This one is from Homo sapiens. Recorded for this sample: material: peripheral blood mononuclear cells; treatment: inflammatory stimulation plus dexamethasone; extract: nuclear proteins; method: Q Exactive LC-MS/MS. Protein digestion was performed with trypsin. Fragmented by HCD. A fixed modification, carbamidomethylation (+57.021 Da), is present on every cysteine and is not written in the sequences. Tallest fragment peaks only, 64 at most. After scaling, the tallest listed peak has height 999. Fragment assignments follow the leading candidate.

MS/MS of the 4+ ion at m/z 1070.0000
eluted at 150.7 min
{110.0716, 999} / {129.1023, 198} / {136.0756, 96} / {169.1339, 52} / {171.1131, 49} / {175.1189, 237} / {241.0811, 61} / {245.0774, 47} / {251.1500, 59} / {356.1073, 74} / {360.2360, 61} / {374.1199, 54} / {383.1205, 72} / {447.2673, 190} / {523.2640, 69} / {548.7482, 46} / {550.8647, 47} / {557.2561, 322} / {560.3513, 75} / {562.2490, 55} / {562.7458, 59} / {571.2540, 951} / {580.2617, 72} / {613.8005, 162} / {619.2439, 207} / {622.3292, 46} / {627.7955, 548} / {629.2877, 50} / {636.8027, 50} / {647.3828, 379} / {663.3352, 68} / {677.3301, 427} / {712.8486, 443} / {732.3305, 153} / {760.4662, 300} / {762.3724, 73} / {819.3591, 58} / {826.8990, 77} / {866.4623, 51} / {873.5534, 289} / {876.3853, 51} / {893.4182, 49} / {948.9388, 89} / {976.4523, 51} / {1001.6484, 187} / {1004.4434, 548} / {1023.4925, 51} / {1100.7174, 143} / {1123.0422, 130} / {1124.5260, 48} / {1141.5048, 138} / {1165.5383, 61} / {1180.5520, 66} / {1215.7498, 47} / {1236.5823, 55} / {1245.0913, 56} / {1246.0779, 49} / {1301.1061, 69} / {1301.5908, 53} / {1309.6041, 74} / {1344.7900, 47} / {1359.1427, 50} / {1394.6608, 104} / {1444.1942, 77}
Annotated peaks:
ion	m/z
imm(H)	110.07
y(6)	647.38
y(7)	760.47
y(8)	873.55
y(1)	175.12
y(4)	447.27
y(9)	1001.65
y(10)	1100.72
y(20)-H2O++	1123.04
y(25)-H2O++	1394.66
y(26)-H2O++	1444.19
y(5)	560.35
y(23)-H2O++	1309.60
int(EED-H2O)	356.11
y(21)-H2O++	1180.55
y(3)	360.24
y(22)-H2O++	1245.09
int(EED)	374.12
y(15)++	866.46
y(18)-NH3++	1023.49
y(24)-H2O++	1359.14
y(10)++	550.86
y(11)	1215.75
y(12)	1344.79
Candidate: [Acetyl]-CGSGPVHISGQHLVAVEEDAESEDEEEEDVKLLSISGKR
Estimated confidence: 90%
Formula: C178H286N50O70S; Calculated monoisotopic mass: 4276.0078 Da; Precursor mass error: -8.6 ppm; Explained intensity: 39%; Bonds covered: 12 of 38; Protein's organism: Homo sapiens; Neutral mass: 4275.971 Da